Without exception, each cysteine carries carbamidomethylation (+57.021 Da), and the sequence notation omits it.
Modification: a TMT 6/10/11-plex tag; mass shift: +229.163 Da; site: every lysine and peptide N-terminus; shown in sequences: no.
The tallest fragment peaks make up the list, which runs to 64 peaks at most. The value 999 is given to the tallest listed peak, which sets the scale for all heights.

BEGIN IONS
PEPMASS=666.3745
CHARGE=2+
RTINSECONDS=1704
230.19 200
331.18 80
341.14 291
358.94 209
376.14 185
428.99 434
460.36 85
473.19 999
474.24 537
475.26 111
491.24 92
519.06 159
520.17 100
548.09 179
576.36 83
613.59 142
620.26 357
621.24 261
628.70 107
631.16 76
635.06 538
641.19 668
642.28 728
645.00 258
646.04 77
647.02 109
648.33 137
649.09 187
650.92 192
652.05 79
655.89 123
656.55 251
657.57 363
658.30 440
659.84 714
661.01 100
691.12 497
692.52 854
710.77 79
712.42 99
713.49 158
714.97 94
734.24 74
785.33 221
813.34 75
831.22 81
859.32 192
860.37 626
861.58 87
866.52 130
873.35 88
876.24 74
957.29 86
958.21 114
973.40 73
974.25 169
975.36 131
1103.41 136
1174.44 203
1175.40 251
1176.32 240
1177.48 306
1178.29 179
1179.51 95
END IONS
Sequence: ECTAPAPK (prob. 98%)
PTMs: only the fixed ones; Molecular formula: C52[13C]8H100N12[15N]2O17S; Theoretical neutral mass: 1330.7321 Da; Error: +1.8 ppm; Share of listed intensity explained: 30%; Cleavages seen: 6 of 7; Observed mass: 1330.734 Da; Stretches of unproven order: P5-A6
Annotated peaks:
mz,ion
331.18,a1
358.94,b1
376.14,y1
473.19,y2
491.24,a2
519.06,b2
620.26,b3
641.19,y4
657.57,parent-H2O²⁺
658.30,parent-NH3²⁺
691.12,b4
712.42,y5
813.34,y6
859.32,b6
973.40,y7

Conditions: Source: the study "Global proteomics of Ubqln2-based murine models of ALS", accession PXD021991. The study covers Homo sapiens and Mus musculus. Sample conditions: material: hippocampus; tmt channels: Ubqln2 knockout and wild type littermates mixed; method: TMT10-plex SPS-MS3, Orbitrap Fusion; fraction: 11. Peptides were generated by digestion with trypsin. Acquired with CID fragmentation. Fragment tolerance: 0.5 m/z.